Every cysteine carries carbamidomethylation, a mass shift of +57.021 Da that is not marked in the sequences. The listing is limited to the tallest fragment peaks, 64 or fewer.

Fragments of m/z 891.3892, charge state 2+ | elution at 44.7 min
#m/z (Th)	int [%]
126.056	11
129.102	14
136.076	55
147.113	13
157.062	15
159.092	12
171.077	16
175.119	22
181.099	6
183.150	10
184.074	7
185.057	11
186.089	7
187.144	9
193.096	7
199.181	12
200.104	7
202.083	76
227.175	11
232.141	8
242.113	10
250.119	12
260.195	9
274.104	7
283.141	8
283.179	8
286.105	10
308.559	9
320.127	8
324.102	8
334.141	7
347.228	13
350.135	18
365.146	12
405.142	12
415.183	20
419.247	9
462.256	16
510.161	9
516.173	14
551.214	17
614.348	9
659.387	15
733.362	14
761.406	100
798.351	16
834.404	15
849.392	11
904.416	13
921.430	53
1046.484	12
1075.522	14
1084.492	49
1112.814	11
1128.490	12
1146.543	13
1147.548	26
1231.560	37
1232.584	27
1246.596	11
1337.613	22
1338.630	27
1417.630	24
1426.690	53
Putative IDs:
1. SNYGEFYCPTTDSLK: confident, 99%
Chemical formula: C78H112N18O28S | Calculated monoisotopic mass: 1780.7614 Da | Matched intensity: 51% | Bond coverage: 10 of 14 | Stretches of unproven order: S1-N2, G4-E5, P9-T11
Fragment matches: 761.41 y7, 202.08 b2, 136.08 imm. Y, 921.43 y8, 1084.49 y9, 1231.56 y10, 1417.63 y12, 415.18 int(PTTD), 350.14 int(YGE), 551.21 b5, 462.26 y4, 129.10 y1-18, 347.23 y3, 147.11 y1, 904.42 y8-17, 365.15 b3, 405.14 b4-17, 185.06 b2-17, 260.20 y2, 324.10 int(YC), 334.14 int(GEF), 184.07 b2-18

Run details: Proteolysis was carried out with trypsin. Fragmentation = HCD.